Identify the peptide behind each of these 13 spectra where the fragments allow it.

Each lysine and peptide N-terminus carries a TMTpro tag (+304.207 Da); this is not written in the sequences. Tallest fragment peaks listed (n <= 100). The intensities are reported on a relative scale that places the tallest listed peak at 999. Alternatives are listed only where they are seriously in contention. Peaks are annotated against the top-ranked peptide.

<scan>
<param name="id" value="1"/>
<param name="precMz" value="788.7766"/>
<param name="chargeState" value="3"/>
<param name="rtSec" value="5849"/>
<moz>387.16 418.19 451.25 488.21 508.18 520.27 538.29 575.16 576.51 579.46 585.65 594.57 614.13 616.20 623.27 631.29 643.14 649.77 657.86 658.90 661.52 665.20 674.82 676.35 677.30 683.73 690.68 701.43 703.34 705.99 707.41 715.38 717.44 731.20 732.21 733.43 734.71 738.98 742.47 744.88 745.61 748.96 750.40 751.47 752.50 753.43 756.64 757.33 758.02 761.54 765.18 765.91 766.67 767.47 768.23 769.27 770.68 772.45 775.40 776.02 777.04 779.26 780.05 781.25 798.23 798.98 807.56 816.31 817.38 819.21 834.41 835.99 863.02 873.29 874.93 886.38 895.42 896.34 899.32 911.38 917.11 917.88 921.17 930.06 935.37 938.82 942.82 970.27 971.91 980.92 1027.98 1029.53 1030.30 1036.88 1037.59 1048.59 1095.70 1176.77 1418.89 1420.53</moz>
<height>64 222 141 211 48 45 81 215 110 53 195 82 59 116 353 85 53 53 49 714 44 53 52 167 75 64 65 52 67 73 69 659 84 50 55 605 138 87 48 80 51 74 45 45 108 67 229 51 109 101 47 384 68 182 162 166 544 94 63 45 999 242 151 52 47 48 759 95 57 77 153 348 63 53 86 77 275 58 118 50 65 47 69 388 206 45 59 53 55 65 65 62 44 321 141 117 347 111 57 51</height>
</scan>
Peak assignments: 387.16 y3+ +IVR; 488.21 y4+ +T; 575.16 y5+ +S; 676.35 y6+ +T; 733.43 y7+ +G; 834.41 y8+ +T; 935.37 y9+ +T; 1048.59 y10+ +I; 874.93 y17++; 418.19 b1+ +L; 616.20 b3+ +PT; 538.29 b7++; 623.27 b9++ +LG; 658.90 b10++ +A; 715.38 b11++ +I; 765.91 b12++ +T; 895.42 b15++ +TGT; 1095.70 b19++; 807.56 b13-H2O++; 835.99 b14-H2O++; 930.06 b16-H2O++; 1036.88 b18-H2O++; 816.31 b13++ or y8-H2O+; 677.30 y6+ isotope
Best candidate: LPTPM[+15.9949]QSLGAITTGTSTIVR (confidence 99%)
Protein match: KAT8 regulatory NSL complex subunit 3 (KANSL3, Q9P2N6) | Organism: Homo sapiens

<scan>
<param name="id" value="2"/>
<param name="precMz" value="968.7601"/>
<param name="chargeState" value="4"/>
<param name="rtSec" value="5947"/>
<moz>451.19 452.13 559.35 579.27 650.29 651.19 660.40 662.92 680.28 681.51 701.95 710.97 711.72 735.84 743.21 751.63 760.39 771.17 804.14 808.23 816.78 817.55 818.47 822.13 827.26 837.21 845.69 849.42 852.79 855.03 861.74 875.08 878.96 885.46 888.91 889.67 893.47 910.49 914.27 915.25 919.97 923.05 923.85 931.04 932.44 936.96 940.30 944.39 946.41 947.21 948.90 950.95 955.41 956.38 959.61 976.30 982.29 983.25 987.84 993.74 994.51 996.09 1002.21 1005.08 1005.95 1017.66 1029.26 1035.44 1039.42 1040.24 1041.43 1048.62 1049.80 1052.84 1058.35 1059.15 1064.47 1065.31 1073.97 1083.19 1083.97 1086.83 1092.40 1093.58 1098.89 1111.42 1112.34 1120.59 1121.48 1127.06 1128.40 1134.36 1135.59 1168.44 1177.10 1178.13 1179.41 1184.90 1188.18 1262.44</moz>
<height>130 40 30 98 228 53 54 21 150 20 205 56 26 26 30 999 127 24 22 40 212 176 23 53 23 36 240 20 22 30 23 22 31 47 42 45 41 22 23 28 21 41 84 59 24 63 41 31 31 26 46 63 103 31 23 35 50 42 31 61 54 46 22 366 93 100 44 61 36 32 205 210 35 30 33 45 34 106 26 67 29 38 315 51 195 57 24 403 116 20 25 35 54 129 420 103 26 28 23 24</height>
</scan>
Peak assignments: 451.19 y1+ +K; 579.27 y2+ +Q; 680.28 y3+ +T; 893.47 y6+ +AAA; 1005.08 y18++; 1048.62 y19++ +S; 1092.40 y20++ +S; 1120.59 y21++ +G; 1177.10 y22++ +I; 650.29 b3+ +M[+15.9949]VV; 760.39 b12++; 651.19 b3+ isotope
Best candidate: M[+15.9949]VVPTQSAQGTVIGSSPQM[+15.9949]SGMAALAAAAAATQK (confidence 50%); alternatively M[+15.9949]VVPTQSAQGTVIGSSPQMSGM[+15.9949]AALAAAAAATQK (confidence 50%)
Protein match: Host cell factor 1 (HCFC1, P51610) | Organism: Homo sapiens

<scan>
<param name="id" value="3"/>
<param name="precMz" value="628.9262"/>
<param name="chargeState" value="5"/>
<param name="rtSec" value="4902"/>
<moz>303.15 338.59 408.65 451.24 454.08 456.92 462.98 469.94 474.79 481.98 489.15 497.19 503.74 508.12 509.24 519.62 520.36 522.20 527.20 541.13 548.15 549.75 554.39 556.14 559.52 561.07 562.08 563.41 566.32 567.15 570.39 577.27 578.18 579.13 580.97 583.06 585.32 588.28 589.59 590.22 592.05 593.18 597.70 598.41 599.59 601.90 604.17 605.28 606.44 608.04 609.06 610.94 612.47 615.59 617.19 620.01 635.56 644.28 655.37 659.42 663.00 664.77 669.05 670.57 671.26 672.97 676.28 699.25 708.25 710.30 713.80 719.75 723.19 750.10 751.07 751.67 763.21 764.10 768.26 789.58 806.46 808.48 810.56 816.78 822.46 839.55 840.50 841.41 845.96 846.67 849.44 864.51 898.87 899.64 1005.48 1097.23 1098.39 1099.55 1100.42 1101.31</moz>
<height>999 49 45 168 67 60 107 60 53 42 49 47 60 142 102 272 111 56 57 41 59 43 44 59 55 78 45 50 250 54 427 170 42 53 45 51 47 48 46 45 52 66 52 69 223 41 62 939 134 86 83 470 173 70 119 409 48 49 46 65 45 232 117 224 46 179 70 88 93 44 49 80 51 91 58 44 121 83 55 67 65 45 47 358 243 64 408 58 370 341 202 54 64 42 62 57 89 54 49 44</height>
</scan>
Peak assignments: 451.24 y1+ +K; 508.12 y2+ +G; 605.28 y3+ +P; 303.15 y3++; 676.28 y4+ +A; 566.32 y8++; 672.97 y10++ +NV; 710.30 b3+ +EEM[+15.9949]; 570.39 b7++; 849.44 b13++; 840.50 b13-H2O++; 606.44 y3+ isotope
Best candidate: EEM[+15.9949]SQLTGQNSGDVNVEINVAPGK (confidence 90%)
Protein match: Keratin, type I cytoskeletal 9 (KRT9, P35527) | Organism: Homo sapiens

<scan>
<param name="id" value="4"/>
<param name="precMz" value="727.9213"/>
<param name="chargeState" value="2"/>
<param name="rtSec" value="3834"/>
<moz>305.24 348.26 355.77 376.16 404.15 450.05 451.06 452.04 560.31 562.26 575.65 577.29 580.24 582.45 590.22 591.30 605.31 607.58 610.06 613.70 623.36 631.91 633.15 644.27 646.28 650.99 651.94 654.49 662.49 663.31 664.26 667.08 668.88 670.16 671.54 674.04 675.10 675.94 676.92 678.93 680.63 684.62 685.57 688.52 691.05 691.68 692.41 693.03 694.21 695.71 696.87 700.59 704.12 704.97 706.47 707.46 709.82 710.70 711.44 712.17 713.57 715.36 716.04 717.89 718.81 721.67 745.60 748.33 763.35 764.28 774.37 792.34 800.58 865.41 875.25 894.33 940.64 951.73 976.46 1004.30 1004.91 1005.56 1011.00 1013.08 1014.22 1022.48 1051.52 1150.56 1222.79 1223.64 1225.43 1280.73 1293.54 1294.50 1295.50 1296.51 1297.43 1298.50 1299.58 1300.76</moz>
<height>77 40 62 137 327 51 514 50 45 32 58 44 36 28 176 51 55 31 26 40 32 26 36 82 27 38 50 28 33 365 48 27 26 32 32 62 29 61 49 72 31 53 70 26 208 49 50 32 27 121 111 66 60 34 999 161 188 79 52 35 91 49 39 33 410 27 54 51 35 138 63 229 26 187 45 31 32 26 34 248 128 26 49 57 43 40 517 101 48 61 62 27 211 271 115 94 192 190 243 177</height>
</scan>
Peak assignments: 451.06 y1+ +K; 663.31 y3+ +PD; 764.28 y4+ +T; 865.41 y5+ +T; 1051.52 y7+ +GE; 404.15 b1+ +V; 590.22 b3+ +GE; 691.05 b4+ +T; 792.34 b5+ +T; 1004.30 b7+ +PD; 646.28 y3-NH3+; 774.37 b5-H2O+; 376.16 a1+; 562.26 a3+; 718.81 p-H2O++; 452.04 y1+ isotope; 591.30 b3+ isotope; 664.26 y3+ isotope
Best candidate: VGETTPDK (confidence 50%)

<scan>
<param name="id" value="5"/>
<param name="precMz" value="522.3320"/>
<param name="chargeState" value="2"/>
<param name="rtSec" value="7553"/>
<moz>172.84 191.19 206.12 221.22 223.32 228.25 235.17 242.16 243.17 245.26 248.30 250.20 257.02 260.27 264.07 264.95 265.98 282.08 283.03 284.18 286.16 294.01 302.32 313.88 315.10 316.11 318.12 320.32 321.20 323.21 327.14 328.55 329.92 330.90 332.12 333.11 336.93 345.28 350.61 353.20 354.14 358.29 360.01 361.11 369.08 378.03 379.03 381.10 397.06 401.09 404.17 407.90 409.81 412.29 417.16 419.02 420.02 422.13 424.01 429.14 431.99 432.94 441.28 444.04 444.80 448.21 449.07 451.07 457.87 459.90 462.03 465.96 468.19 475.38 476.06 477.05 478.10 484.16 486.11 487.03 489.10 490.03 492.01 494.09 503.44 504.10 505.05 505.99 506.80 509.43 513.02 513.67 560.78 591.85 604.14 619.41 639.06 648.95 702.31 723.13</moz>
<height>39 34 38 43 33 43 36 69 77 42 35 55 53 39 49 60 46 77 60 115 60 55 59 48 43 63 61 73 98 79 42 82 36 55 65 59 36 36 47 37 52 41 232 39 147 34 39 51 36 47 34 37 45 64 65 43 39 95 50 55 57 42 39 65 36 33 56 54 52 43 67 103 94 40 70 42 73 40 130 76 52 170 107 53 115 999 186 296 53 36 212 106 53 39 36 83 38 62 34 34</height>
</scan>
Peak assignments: no ion series assigned
Best candidate: no confident match

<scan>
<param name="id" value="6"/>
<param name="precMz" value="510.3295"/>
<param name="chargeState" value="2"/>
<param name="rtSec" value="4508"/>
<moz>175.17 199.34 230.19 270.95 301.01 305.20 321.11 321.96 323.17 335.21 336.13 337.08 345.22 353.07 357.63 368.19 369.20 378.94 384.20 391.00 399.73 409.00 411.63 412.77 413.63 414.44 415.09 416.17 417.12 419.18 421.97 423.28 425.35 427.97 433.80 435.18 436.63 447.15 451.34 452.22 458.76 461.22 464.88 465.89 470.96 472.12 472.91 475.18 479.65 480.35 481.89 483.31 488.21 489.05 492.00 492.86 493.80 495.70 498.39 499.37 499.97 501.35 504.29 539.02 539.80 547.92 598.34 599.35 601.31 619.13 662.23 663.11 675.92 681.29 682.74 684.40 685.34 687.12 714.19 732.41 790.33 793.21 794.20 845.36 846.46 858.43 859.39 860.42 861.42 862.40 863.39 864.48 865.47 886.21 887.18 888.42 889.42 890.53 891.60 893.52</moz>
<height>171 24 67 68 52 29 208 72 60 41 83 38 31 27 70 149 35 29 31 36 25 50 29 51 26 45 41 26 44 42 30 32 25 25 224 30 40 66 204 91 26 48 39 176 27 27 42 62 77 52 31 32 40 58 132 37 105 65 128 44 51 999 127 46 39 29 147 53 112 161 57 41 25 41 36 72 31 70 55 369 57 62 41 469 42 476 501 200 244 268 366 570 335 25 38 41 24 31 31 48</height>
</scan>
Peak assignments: no ion series assigned
Best candidate: unknown

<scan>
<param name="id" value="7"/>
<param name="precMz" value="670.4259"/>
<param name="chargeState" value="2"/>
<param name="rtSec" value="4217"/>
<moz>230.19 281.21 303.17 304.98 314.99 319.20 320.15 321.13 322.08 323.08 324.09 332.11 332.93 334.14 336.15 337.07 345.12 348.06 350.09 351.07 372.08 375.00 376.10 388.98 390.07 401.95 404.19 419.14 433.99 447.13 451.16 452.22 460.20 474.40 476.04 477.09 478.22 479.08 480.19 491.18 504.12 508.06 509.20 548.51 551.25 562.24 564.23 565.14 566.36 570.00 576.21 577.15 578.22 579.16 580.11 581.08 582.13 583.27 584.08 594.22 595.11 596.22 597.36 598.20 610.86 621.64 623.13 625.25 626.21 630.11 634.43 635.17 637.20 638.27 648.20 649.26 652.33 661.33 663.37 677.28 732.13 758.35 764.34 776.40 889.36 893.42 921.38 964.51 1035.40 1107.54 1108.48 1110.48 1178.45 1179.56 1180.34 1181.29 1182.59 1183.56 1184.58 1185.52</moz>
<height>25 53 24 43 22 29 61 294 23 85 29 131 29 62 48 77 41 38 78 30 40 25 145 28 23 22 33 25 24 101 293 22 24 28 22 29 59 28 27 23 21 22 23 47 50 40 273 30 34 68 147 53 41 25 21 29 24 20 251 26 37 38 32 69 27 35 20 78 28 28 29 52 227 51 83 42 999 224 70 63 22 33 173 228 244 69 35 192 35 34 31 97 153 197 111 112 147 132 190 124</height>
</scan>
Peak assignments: 451.16 y1+ +K; 564.23 y2+ +L; 663.37 y3+ +V; 764.34 y4+ +T; 893.42 y5+ +E; 964.51 y6+ +A; 376.10 b1+ +A; 447.13 b2+ +A; 576.21 b3+ +E; 677.28 b4+ +T; 776.40 b5+ +V; 889.36 b6+ +L; 758.35 b5-H2O+; 348.06 a1+; 419.14 a2+; 661.33 p-H2O++; 452.22 y1+ isotope; 565.14 y2+ isotope; 577.15 b3+ isotope
Best candidate: AAETVLK (confidence 80%)

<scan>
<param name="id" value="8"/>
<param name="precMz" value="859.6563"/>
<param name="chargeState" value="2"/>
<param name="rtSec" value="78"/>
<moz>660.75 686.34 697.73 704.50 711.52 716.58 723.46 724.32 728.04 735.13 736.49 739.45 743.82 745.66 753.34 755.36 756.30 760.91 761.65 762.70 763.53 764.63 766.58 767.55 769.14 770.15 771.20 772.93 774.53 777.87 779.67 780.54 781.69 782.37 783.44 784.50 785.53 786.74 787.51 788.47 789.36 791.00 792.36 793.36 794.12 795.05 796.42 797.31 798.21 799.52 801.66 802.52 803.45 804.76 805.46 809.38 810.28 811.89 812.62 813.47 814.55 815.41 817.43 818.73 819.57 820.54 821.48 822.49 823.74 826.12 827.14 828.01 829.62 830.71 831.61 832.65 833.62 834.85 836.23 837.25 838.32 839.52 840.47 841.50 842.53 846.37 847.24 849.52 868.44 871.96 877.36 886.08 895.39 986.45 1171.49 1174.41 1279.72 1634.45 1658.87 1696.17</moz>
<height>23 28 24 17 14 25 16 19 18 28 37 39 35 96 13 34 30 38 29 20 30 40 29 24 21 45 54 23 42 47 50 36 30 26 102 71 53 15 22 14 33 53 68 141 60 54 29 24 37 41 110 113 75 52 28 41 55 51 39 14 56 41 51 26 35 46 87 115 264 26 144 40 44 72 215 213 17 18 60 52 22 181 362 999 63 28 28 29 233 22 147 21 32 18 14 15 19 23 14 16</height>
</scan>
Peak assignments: no ion series assigned
Best candidate: no peptide assigned

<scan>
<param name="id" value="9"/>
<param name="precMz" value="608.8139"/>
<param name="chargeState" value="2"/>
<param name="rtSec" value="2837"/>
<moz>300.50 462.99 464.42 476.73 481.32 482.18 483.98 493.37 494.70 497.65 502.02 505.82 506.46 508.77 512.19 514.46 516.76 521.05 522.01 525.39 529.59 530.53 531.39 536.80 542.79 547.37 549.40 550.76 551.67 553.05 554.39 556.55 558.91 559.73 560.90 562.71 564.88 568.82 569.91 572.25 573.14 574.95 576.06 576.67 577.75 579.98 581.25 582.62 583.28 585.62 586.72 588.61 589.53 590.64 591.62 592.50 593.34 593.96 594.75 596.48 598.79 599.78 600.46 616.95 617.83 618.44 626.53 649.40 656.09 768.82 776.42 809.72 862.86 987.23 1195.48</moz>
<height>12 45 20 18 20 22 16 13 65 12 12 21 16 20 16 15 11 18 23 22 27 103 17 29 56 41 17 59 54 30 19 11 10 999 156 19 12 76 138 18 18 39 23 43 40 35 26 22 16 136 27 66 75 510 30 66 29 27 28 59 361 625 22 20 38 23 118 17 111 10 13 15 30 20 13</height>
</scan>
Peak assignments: no ion series assigned
Best candidate: unknown

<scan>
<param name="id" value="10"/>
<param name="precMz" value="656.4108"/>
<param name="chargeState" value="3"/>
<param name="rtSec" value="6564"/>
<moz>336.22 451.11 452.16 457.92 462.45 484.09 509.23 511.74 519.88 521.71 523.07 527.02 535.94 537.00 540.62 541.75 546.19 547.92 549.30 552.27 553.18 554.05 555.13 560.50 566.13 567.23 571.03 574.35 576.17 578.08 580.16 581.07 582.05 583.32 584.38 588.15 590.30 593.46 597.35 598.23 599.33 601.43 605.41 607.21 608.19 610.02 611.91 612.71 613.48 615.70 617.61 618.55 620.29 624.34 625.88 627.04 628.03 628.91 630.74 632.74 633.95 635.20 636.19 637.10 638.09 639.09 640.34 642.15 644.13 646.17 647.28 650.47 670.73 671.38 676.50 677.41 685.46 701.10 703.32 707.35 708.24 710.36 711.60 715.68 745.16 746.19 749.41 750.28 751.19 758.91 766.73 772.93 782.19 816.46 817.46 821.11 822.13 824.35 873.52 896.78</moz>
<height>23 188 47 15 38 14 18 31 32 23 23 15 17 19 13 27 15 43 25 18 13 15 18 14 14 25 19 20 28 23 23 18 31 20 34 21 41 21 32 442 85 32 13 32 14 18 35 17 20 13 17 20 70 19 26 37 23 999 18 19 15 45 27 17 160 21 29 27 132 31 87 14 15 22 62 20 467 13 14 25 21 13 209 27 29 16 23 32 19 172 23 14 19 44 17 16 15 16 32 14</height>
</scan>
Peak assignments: 451.11 y1+ +K; 598.23 y2+ +F; 711.60 y3+ +I; 816.46 b5+; 873.52 b6+ +G; 628.91 b10++; 685.46 b11++ +I; 758.91 b12++ +F; 452.16 y1+ isotope; 599.33 y2+ isotope; 817.46 b5+ isotope
Best candidate: IITLAGPTNAIFK (confidence 95%)
Protein match: Poly(rC)-binding protein 2 (PCBP2, Q15366) | Organism: Homo sapiens

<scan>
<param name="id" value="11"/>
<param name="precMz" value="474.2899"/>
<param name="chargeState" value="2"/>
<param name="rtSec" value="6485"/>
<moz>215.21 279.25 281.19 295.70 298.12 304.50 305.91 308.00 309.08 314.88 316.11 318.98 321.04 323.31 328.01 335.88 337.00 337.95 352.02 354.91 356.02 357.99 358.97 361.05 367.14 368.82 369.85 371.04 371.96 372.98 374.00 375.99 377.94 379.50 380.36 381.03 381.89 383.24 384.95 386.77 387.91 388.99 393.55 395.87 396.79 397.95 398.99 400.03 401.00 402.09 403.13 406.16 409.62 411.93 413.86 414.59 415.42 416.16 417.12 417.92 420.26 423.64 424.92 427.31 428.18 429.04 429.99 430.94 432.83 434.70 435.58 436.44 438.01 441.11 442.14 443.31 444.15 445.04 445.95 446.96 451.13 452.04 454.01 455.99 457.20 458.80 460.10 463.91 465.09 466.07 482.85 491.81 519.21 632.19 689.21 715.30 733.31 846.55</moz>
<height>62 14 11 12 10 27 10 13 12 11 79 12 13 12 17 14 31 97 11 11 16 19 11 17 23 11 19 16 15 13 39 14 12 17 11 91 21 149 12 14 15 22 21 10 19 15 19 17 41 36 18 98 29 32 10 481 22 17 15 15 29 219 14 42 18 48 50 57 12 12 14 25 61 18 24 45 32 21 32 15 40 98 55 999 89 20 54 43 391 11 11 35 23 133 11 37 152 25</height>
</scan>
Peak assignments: no ion series assigned
Best candidate: unknown

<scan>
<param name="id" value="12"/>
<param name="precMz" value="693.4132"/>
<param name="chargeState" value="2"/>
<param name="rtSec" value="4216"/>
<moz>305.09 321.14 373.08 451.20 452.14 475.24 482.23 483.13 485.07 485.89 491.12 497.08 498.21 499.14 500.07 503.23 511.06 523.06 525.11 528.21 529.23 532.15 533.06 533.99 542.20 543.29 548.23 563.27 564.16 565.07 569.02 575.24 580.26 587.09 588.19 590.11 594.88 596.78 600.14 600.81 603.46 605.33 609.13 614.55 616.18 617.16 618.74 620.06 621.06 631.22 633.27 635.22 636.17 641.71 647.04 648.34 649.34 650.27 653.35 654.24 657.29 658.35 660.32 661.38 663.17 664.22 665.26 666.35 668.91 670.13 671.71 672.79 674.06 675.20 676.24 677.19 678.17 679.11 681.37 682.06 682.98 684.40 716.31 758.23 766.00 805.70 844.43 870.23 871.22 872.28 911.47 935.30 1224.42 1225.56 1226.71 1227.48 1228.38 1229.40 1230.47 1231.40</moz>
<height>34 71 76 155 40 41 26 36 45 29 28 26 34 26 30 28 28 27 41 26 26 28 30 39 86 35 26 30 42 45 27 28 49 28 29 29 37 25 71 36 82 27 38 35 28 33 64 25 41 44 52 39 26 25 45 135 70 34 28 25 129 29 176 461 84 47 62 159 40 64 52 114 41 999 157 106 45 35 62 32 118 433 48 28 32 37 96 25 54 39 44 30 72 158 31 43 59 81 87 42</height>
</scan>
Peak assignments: no ion series assigned
Best candidate: unassigned

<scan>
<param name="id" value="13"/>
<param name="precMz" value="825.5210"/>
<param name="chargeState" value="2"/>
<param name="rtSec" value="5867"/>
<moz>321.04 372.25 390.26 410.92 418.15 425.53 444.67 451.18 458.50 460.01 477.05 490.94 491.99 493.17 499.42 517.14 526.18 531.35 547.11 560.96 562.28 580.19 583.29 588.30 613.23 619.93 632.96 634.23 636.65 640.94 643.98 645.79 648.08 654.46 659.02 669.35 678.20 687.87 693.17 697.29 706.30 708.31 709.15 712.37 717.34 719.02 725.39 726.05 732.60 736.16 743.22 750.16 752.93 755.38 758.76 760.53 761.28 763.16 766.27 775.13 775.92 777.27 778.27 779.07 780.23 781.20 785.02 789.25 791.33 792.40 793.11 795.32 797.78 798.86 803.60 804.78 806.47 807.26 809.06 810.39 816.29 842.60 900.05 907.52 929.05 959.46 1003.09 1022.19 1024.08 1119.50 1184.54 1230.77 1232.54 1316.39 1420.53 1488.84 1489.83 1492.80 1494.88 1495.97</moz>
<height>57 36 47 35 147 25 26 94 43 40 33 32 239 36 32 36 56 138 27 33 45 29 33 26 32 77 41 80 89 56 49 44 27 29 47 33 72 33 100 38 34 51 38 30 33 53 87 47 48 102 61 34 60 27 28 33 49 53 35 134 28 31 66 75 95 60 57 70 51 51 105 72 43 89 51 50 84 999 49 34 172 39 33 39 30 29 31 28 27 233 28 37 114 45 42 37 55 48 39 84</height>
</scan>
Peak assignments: 451.18 y1+ +K; 580.19 y2+ +E; 693.17 y3+ +L; 806.47 y4+ +I; 907.52 y5+ +T; 1119.50 y7+ +PD; 1232.54 y8+ +L; 418.15 b1+ +L; 531.35 b2+ +L; 743.22 b4+ +PD; 562.28 y2-H2O+; 725.39 b4-H2O+; 390.26 a1+; 816.29 p-H2O++
Best candidate: LLPDTILEK (confidence 95%)
Protein match: U3 small nucleolar RNA-associated protein NOL7 (NOL7, Q9UMY1) | Organism: Homo sapiens

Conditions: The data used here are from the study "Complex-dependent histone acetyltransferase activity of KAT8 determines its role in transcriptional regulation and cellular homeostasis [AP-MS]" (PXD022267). This one is from Homo sapiens. The study examines how the acetyltransferase KAT8 acts within the NSL and MSL complexes in human cells. For this interactome part, FLAG-tagged NSL complex members (KANSL2, KANSL3, KAT8) were immunoprecipitated from THP-1 cells and compared with parental THP-1 cells, four replicates each, multiplexed with TMTpro. Experimental condition: strain: THP-1; material: cells, anti-FLAG immunoprecipitate; treatment: anti-FLAG pull-down; mixed bait: parental, FLAG-KANSL2, FLAG-KANSL3, FLAG-KAT8. Enzyme used for proteolysis: trypsin. The peptide ions were fragmented by CID; the mass spectrometer was Orbitrap Fusion Lumos. The fragment scans are low resolution (about ±0.5 m/z).